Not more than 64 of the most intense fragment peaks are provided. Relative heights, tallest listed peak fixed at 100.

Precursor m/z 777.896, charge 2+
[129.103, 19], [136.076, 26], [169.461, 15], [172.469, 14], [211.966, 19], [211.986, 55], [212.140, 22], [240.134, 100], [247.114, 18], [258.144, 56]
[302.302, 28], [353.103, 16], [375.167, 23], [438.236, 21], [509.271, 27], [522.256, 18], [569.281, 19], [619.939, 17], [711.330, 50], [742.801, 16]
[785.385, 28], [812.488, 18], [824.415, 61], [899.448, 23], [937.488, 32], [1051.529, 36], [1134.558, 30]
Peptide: GTVVM[Oxidation]NLLSDAYQK (confidence 0.99)
PTMs: oxidation on M5; Calculated mass: 1553.7759 Da; Bond coverage: 7 of 13; Source protein: ketol-acid reductoisomerase (NADP(+)) (G6F64_006512, A0A9P7BRH1); Protein positions: 136-149; Neutral mass: 1553.777 Da
Ions assigned: 129.103 -> y1-H2O, 136.076 -> immonium Y, 240.134 -> b3-H2O, 258.144 -> b3, 375.167 -> internal M[Oxidation]NL, 438.236 -> y3, 509.271 -> y4, 711.330 -> y6, 824.415 -> y7, 937.488 -> y8, 1051.529 -> y9

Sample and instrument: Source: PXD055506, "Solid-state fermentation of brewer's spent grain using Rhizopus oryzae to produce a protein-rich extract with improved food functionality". The study's record names Hordeum vulgare and Rhizopus arrhizus. Sample details: treatment: solid-state fermentation with Rhizopus oryzae; material: brewer's spent grain. The proteins had been digested by trypsin. Precursors were fragmented using HCD; instrument: Q Exactive HF.